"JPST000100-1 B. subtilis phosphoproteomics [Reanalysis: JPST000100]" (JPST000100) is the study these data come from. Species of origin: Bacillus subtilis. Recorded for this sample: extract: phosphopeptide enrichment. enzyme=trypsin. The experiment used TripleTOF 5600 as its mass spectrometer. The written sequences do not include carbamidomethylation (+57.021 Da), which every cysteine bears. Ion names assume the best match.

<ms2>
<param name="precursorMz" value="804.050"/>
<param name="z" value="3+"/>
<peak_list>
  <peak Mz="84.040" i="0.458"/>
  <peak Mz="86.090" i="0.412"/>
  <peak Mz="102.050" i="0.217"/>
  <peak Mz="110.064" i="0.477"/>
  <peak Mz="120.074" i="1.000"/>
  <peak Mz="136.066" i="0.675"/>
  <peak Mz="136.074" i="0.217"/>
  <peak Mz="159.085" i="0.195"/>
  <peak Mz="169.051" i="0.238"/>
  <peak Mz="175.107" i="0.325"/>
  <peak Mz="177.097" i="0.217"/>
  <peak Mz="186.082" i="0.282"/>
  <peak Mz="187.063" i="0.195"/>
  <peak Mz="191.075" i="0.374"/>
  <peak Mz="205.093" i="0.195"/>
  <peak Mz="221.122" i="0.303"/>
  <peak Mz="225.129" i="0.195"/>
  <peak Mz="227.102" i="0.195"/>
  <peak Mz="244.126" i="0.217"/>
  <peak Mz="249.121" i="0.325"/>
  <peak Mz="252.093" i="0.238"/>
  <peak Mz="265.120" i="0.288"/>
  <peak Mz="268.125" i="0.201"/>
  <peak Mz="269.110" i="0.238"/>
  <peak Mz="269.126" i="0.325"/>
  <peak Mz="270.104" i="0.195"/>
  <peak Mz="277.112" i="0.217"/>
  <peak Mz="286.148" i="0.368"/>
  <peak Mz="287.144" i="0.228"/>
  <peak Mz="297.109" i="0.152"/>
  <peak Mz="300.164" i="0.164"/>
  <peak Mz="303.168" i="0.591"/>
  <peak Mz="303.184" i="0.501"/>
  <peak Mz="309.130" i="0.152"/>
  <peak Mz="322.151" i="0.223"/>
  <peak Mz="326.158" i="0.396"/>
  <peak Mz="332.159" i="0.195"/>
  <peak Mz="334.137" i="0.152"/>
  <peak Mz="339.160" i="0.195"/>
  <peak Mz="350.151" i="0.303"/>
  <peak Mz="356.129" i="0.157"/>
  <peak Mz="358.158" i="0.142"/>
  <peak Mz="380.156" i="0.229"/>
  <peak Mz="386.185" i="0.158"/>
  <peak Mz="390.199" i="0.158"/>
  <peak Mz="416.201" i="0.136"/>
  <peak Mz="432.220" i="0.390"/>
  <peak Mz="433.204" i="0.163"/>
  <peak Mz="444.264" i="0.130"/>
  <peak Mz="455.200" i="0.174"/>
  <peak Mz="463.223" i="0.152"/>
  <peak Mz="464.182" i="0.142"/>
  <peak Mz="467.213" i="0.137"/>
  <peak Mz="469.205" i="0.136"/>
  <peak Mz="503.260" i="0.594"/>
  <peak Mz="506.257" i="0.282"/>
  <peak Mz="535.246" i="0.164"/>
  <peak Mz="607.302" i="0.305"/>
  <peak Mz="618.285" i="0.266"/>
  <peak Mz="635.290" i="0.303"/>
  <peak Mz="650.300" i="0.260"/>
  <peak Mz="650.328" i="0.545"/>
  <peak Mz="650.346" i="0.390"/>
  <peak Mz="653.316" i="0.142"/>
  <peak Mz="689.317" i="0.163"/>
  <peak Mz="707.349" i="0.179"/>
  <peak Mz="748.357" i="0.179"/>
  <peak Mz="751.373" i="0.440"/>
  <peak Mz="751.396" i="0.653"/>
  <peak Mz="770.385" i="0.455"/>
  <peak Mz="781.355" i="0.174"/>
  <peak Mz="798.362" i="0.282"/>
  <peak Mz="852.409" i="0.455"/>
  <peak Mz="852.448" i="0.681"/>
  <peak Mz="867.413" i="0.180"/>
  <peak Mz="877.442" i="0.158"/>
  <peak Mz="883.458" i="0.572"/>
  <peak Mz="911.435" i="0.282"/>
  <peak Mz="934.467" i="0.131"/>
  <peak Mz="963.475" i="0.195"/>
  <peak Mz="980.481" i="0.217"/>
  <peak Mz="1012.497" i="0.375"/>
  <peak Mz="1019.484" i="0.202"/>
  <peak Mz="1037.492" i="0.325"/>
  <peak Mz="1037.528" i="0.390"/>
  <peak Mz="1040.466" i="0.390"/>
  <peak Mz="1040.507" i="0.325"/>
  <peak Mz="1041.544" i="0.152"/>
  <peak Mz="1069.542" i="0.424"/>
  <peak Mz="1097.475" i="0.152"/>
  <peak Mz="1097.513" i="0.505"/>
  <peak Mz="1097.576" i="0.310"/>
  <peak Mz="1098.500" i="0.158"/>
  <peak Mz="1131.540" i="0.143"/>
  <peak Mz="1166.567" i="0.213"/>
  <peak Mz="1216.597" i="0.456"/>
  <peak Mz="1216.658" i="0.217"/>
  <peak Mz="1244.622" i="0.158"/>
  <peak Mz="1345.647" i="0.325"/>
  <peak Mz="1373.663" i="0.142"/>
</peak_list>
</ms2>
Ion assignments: 432.22 y3+; 503.26 y4+; 650.33 y5+; 751.37 y6+; 852.41 y7+; 980.48 y8+; 1037.49 y9+; 1166.57 y10+; 350.15 b2+; 506.26 b3+; 635.29 b4+; 798.36 b5+; 911.44 b6+; 1040.47 b7+; 1097.51 b8+; 286.15 y2-NH3+; 1019.48 y9-H2O+; 322.15 a2+; 607.30 a4+; 1012.50 a7+; 463.22 internal YLEG; 136.07 imm. Y
Top hit: YWREYLEGFEGQTTFAEQR (confidence 99%)
Mods: none
Calculated monoisotopic mass: 2409.1026 Da
Explained intensity: 26%
Bond coverage: 15 of 18
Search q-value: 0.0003
From protein: Surfactin synthase subunit 3 (srfAC, Q08787)
Position in protein: 201-219
Precursor neutral mass: 2409.128 Da
Order not shown by the fragments: Y1-W2, E17-R19